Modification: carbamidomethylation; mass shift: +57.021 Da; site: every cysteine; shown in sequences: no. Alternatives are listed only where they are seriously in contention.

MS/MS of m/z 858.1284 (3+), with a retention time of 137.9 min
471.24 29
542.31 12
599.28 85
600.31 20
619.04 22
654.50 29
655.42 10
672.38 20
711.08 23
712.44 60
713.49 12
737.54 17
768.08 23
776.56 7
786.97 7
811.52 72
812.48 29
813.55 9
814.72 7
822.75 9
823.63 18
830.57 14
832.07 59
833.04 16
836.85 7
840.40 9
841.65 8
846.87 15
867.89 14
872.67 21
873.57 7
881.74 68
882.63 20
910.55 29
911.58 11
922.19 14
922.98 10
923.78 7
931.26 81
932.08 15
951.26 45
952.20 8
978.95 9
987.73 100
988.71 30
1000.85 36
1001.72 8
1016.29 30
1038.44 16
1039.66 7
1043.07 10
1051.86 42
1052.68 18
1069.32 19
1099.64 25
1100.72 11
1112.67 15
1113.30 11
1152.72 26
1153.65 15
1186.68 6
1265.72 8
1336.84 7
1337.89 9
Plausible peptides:
1. NSFSHVGTGIVHAINQVVLGAPAGAR (confidence 0.99)
Mods: none
Calculated mass: 2571.3670 Da
Precursor mass error: -1.4 ppm
Measured neutral mass: 2571.363 Da
Order not shown by the fragments: N1-F3, G7-I10, P22-G24, A25-R26
Peak identities: 471.24 is y5, 542.31 is y6, 599.28 is y7, 712.44 is y8, 811.52 is y9, 910.55 is y10, 1152.72 is y12, 1265.72 is y13, 1336.84 is y14, 737.54 is y15^2, 786.97 is y16^2, 951.26 is y20^2, 1000.85 is y21^2, 1069.32 is y22^2, 1112.67 is y23^2, 672.38 is b6, 1099.64 is b11, 619.04 is b12^2, 654.50 is b13^2, 711.08 is b14^2, 768.08 is b15^2, 832.07 is b16^2, 881.74 is b17^2, 931.26 is b18^2, 987.73 is b19^2, 1016.29 is b20^2, 1051.86 is b21^2, 776.56 is b24^3, 922.19 is b18-H2O^2, 600.31 is y7 M+1, 713.49 is y8 M+1, 812.48 is y9 M+1, 911.58 is y10 M+1, 1100.72 is b11 M+1, 1153.65 is y12 M+1

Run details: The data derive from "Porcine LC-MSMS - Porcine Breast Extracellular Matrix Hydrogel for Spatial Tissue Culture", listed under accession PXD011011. In terms of species, the sample is from Sus scrofa domesticus. Sample conditions: material: decellularized breast fatty tissue extracellular matrix. Digestion enzyme: trypsin. Source instrument: LTQ Orbitrap Elite. Expect fragment mass errors of up to 0.5 m/z.